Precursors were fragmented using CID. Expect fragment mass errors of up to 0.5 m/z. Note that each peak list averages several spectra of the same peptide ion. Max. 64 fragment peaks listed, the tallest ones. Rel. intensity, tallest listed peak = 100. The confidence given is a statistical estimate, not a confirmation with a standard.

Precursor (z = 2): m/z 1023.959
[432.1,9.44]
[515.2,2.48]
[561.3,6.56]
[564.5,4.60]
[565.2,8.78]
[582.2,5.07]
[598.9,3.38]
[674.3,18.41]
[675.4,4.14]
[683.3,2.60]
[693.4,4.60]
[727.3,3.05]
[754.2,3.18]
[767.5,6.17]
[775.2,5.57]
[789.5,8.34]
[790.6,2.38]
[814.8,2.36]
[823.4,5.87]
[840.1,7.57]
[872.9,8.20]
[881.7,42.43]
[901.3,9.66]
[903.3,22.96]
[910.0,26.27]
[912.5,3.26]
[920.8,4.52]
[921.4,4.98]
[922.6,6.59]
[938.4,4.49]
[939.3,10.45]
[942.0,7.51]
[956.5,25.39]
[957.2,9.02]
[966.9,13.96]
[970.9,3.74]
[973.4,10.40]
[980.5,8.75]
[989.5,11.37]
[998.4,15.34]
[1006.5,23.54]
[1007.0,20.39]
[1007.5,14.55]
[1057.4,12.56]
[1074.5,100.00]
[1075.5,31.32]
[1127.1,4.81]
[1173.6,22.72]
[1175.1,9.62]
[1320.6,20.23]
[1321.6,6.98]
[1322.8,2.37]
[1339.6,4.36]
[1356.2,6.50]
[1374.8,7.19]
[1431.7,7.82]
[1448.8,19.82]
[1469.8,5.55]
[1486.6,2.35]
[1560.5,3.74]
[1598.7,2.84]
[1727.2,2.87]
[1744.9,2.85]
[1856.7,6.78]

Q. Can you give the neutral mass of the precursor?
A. 2045.903 Da, where the mass equals 2 times (m/z − 1.00728).

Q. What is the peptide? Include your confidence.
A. NNGPSEQFVGNNDLEEQR
Confidence: secure
Other candidates: none found

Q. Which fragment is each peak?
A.
432.1  y3
561.3  y4
582.2  b6-NH3
674.3  y5
675.4  y5 isotope
727.3  b7
789.5  y6 or y13^2
881.7  y15^2
903.3  y7
910.0  y16^2
956.5  b9-NH3
966.9  y17^2
973.4  b9
1057.4  y9-NH3
1074.5  y9
1075.5  y9 isotope
1173.6  y10
1320.6  y11
1321.6  y11 isotope
1431.7  y12-NH3
1448.8  y12
1469.8  b14-NH3
1486.6  b14
1598.7  b15-NH3

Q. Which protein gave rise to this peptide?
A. GRIP and coiled-coil domain-containing protein C365.11 (SPBC365.11, Q9Y7X7), residues 49 to 66.

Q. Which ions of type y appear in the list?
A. y3, y4, y5, y7, y9, y10, y11, y12, y15, y16 and y17.

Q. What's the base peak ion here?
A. Ion: y9. m/z: 1074.5. Corresponds to the last 9 residues (GNNDLEEQR), charge 1+.